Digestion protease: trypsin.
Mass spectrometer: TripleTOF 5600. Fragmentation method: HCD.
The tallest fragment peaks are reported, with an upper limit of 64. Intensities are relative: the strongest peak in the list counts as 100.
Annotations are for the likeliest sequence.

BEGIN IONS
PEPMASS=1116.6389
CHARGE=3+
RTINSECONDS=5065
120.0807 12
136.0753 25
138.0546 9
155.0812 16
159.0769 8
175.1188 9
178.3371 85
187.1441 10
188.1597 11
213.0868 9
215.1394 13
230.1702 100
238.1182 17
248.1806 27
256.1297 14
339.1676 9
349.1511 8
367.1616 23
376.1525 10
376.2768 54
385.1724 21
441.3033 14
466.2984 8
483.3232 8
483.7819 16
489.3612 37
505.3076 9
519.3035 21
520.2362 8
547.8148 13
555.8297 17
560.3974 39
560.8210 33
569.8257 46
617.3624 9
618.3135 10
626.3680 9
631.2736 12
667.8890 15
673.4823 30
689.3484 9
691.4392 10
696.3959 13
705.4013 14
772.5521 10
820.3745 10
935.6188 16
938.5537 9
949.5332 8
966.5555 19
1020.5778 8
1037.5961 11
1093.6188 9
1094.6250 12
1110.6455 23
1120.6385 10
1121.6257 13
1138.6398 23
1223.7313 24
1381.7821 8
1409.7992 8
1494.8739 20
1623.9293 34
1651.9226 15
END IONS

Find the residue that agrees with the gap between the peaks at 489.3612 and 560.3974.
A difference of 71.0362 is observed; it matches alanine (A), residue mass 71.0371.

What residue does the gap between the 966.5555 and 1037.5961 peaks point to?
The observed gap, 71.0406, agrees with the residue mass of alanine (A), 71.0371.

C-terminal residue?
Lysine [K].

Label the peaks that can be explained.
376.2768 [y(1)]; 489.3612 [y(2)]; 560.3974 [y(3)]; 673.4823 [y(4)]; 772.5521 [y(5)]; 935.6188 [y(6)]; 483.3232 [b(2)]; 966.5555 [b(7)]; 483.7819 [b(7)++]; 1037.5961 [b(8)]; 519.3035 [b(8)++]; 1138.6398 [b(9)]; 569.8257 [b(9)++]; 626.3680 [b(10)++]; 1409.7992 [b(12)]; 705.4013 [b(12)++]; 1651.9226 [b(14)]; 466.2984 [b(2)-NH3]; 949.5332 [b(7)-NH3]; 1020.5778 [b(8)-NH3]; 1120.6385 [b(9)-H2O]; 1121.6257 [b(9)-NH3]; 560.8210 [b(9)-H2O++]; 617.3624 [b(10)-H2O++]; 667.8890 [b(11)-H2O++]; 696.3959 [b(12)-H2O++]; 1110.6455 [a(9)]; 1623.9293 [a(14)]; 155.0812 [PG internal]; 159.0769 [TG internal]; 187.1441 [TI-CO internal]; 215.1394 [TI internal]; 238.1182 [PGT-H2O internal]; 256.1297 [PGT internal]; 385.1724 [EPGT internal]; 136.0753 [imm Y]; 230.1702 [tag ion]

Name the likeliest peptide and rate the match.
- [+229.1629]-PRPGVTEATITGLEPGTEYTIYVIALK[+229.1629] (almost certain, 99%)